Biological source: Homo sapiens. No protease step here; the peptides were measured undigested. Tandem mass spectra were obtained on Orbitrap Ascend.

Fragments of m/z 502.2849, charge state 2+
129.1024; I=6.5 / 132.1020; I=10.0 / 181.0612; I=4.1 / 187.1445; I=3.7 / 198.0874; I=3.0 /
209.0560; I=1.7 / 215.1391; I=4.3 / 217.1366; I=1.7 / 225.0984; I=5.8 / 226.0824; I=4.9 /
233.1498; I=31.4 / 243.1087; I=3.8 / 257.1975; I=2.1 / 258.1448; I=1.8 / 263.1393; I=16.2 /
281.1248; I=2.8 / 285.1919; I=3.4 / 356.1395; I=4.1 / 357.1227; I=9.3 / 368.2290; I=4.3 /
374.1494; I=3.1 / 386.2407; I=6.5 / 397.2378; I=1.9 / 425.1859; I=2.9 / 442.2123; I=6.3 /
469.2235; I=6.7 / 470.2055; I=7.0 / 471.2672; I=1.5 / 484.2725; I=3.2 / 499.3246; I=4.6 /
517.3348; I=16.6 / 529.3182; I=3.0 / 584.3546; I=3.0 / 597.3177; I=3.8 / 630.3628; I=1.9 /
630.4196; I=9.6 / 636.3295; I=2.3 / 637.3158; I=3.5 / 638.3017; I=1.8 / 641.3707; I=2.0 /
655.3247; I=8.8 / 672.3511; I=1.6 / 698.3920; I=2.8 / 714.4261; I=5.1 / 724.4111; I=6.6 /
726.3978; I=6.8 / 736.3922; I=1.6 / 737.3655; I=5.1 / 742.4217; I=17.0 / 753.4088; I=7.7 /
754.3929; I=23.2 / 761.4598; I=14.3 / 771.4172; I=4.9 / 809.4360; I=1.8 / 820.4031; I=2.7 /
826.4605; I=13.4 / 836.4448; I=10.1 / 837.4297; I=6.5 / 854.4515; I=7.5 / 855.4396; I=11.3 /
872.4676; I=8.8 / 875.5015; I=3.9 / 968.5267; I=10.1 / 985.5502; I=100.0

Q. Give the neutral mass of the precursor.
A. The expression (m/z − 1.00728) × 2 evaluates to 1002.555 Da.

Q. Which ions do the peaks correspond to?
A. y(1) 132.10, y(2) 233.15, y(5) 517.33, y(6) 630.42, y(7) 761.46, y(8) 875.50, b(2) 243.11, b(3) 374.15, b(6) 672.35, b(7) 771.42, b(8) 872.47, y(2)-18 215.14, y(5)-18 499.32, b(2)-18 225.10, b(2)-17 226.08, b(3)-18 356.14, b(3)-17 357.12, b(4)-18 469.22, b(4)-17 470.21, b(5)-18 597.32, b(6)-17 655.32, b(7)-18 753.41, b(7)-17 754.39, b(8)-18 854.45, b(8)-17 855.44, internal GVT 258.14, internal KGV 285.19, internal KGVT 386.24

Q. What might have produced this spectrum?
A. QNMIKGVTL (confidence 99%)